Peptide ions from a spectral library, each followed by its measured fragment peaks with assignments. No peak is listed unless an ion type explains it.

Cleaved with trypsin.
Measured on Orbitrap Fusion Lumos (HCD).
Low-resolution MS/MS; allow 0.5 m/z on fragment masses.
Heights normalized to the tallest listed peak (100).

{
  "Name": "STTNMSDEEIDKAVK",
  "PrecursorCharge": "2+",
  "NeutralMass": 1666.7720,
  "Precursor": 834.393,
  "peak_mz": [161.07, 171.08, 189.09, 246.17, 272.18, 317.24, 386.19, 404.19, 445.36, 518.25, 535.26, 560.40, 632.89, 673.46, 690.11, 740.59, 785.57, 791.05, 802.53, 803.61, 913.51, 931.58, 932.56, 1046.62, 1047.65, 1115.60, 1133.61, 1134.63, 1246.67, 1264.63, 1265.57, 1361.72, 1378.72, 1379.70, 1422.66, 1479.79, 1480.75, 1521.74],
  "relInt": [6.9, 7.5, 15.6, 15.7, 19.0, 18.0, 14.4, 16.0, 21.2, 5.7, 15.8, 21.0, 15.8, 17.9, 13.3, 30.1, 5.7, 10.0, 15.0, 6.3, 5.3, 20.7, 7.9, 34.5, 14.2, 11.1, 100.0, 47.4, 5.5, 36.1, 19.9, 6.0, 19.2, 13.1, 6.6, 11.1, 8.2, 5.2],
  "annotation": ["a2", "b2-H2O", "b2", "y2", "b3-H2O", "y3", "b4-H2O", "b4", "y4", "b5-NH3", "b5", "y5", "y11^2+", "y6", "y12^2+", "y13^2+", "y7-NH3", "y14^2+", "y7", "y7 M+1", "y8-H2O", "y8", "y8 M+1", "y9", "y9 M+1", "y10-H2O", "y10", "y10 M+1", "y11-H2O", "y11", "y11 M+1", "y12-NH3", "y12", "y12 M+1", "b13", "y13", "y13 M+1", "b14"]
}
Reliability: secure

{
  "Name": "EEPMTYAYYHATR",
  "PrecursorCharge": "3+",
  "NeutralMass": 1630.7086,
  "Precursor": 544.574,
  "peak_mz": [175.07, 231.14, 241.13, 259.12, 324.27, 330.19, 338.15, 347.25, 405.85, 441.42, 458.71, 484.36, 493.66, 523.01, 564.41, 573.52, 588.42, 639.06, 647.40, 648.36, 678.59, 687.60, 810.45, 811.43, 881.52, 882.47, 1044.56, 1045.52, 1145.60, 1146.57, 1276.58],
  "relInt": [14.8, 43.1, 22.1, 15.5, 15.2, 23.5, 15.5, 35.6, 19.3, 45.8, 100.0, 48.2, 15.6, 53.8, 19.5, 82.4, 24.0, 57.6, 49.2, 17.7, 17.5, 39.3, 62.6, 34.1, 82.1, 41.3, 43.5, 20.8, 44.0, 39.5, 14.1],
  "annotation": ["y1", "a2", "b2-H2O", "b2", "y5^2+", "y3-NH3", "b3-H2O", "y3", "y6^2+", "y7^2+", "y11^3+", "y4", "b8^2+", "y8^2+", "y9-H2O^2+", "y9^2+", "b5", "y10^2+", "y5", "y5 M+1", "y11-H2O^2+ or b11^2+", "y11^2+", "y6", "y6 M+1", "y7", "y7 M+1", "y8", "y8 M+1", "y9", "y9 M+1", "y10"]
}
Reliability: secure

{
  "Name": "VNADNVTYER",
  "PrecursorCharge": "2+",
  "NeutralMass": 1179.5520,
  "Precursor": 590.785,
  "peak_mz": [158.10, 175.20, 186.17, 197.12, 214.20, 268.19, 285.26, 304.20, 383.25, 400.31, 450.29, 467.34, 468.29, 497.34, 514.42, 550.43, 551.40, 552.37, 568.34, 569.31, 582.11, 667.46, 668.43, 764.43, 781.48, 782.47, 879.45, 896.52, 897.49, 949.51, 950.46, 967.53, 968.47, 1064.52, 1065.49, 1081.54, 1082.54],
  "relInt": [6.1, 12.3, 14.5, 12.6, 34.9, 3.3, 7.2, 5.7, 5.8, 4.3, 3.1, 18.3, 4.8, 8.8, 5.9, 3.5, 8.4, 3.2, 76.1, 22.1, 16.3, 23.9, 7.9, 5.2, 52.4, 22.2, 5.2, 59.9, 25.2, 3.3, 5.0, 100.0, 50.9, 9.3, 5.4, 37.0, 20.6],
  "annotation": ["y1-NH3", "y1", "a2", "b2-NH3", "b2", "b3-NH3", "b3", "y2", "b4-NH3", "b4", "y3-NH3", "y3", "y3 M+1", "b5-NH3", "b5", "y4-H2O", "y4-NH3", "y4-NH3 M+1", "y4", "y4 M+1", "parent-H2O^2+", "y5", "y5 M+1", "y6-NH3", "y6", "y6 M+1", "y7-NH3", "y7", "y7 M+1", "y8-H2O", "y8-NH3", "y8", "y8 M+1", "y9-NH3", "y9-NH3 M+1", "y9", "y9 M+1"]
}
Reliability: secure

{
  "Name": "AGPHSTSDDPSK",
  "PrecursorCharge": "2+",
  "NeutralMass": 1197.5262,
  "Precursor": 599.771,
  "peak_mz": [234.21, 313.21, 331.25, 335.24, 363.23, 422.31, 432.27, 446.30, 450.27, 487.40, 526.90, 533.37, 535.98, 564.47, 591.00, 638.38, 648.35, 735.37, 749.42, 750.34, 753.38, 754.32, 836.43, 837.40, 850.37, 851.39, 868.38, 869.35, 965.45, 973.49, 974.50, 1034.42],
  "relInt": [12.1, 7.3, 100.0, 13.9, 16.2, 3.7, 4.0, 13.1, 12.8, 16.1, 13.8, 5.4, 37.7, 22.0, 37.1, 3.3, 7.0, 3.7, 13.2, 4.7, 16.3, 5.5, 38.5, 15.4, 14.7, 5.9, 96.6, 40.9, 4.2, 15.9, 6.8, 5.4],
  "annotation": ["y2", "y3-H2O", "y3", "a4", "b4", "a5", "b5-H2O", "y4", "b5", "y9^2+", "b11^2+ or y10-H2O^2+", "b6-H2O", "y10^2+", "y11^2+", "parent-H2O^2+", "b7", "y6", "b8-H2O", "y7", "y7 M+1", "b8", "b8 M+1", "y8", "y8 M+1", "b9-H2O", "b9-H2O M+1", "b9", "b9 M+1", "b10", "y9", "y9 M+1", "b11-H2O"]
}
Reliability: secure

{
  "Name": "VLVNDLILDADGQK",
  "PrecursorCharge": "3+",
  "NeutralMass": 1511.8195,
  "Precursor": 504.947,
  "peak_mz": [185.16, 213.22, 332.26, 518.30, 519.25, 524.31, 541.34, 542.30, 626.42, 633.33, 634.31, 637.38, 654.44, 655.40, 728.39, 746.43, 747.39, 750.45, 859.48, 860.48],
  "relInt": [17.0, 15.5, 22.2, 31.2, 9.4, 8.8, 30.8, 9.6, 8.1, 79.1, 24.7, 11.3, 21.8, 9.0, 7.6, 100.0, 42.3, 7.2, 18.8, 10.8],
  "annotation": ["a2", "b2", "y3", "y5", "y5 M+1", "b5-NH3", "b5", "b5 M+1", "a6", "y6", "y6 M+1", "b6-NH3", "b6", "b6 M+1", "y7-H2O", "y7", "y7 M+1", "b7-NH3", "y8", "y8 M+1"]
}
Reliability: secure